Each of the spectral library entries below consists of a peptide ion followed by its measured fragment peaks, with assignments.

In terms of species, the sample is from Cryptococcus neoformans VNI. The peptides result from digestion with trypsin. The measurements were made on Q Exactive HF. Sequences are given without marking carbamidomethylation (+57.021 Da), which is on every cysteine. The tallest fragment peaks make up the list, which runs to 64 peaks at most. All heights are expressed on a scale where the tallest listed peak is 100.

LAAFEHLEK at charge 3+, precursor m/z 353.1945
- 70.066 / 2%
- 72.081 / 6%
- 84.045 / 1% "immonium E-H2O"
- 84.081 / 6% "immonium K-NH3"
- 86.097 / 100% "immonium L/I"
- 102.055 / 1% "immonium E"
- 110.072 / 3% "immonium H"
- 115.087 / 13% "internal AA-CO"
- 120.081 / 20% "immonium F"
- 129.102 / 6% "y1-H2O"
- 130.086 / 5% "y1-NH3"
- 143.082 / 9% "internal AA"
- 143.118 / 1%
- 147.113 / 9% "y1"
- 157.134 / 20% "a2"
- 171.113 / 2%
- 173.129 / 2%
- 185.129 / 9% "b2"
- 191.118 / 13% "internal AF-CO"
- 199.181 / 1%
- 201.124 / 1%
- 212.518 / 4%
- 212.531 / 3%
- 219.113 / 4% "internal AF"
- 249.124 / 1% "internal FE-CO"
- 251.150 / 2% "internal HL"
- 258.145 / 1% "y2-H2O"
- 267.109 / 1% "internal EH"
- 276.155 / 2% "y2"
- 277.118 / 2% "internal FE"
- 290.150 / 1% "internal AAF"
- 379.701 / 1%
- 380.193 / 3% "internal EHL"
- 389.239 / 4% "y3"
- 401.708 / 7% "y6²⁺"
- 414.176 / 2% "internal FEH"
- 437.227 / 7% "y7²⁺"
- 472.746 / 4% "y8²⁺"
- 526.299 / 6% "y4"
- 598.298 / 1%
- 607.348 / 1%
- 637.330 / 2% "y5-H2O"
- 655.341 / 5% "y5"
- 656.353 / 2%
- 802.410 / 4% "y6"
Assignment confidence: very strong, 99%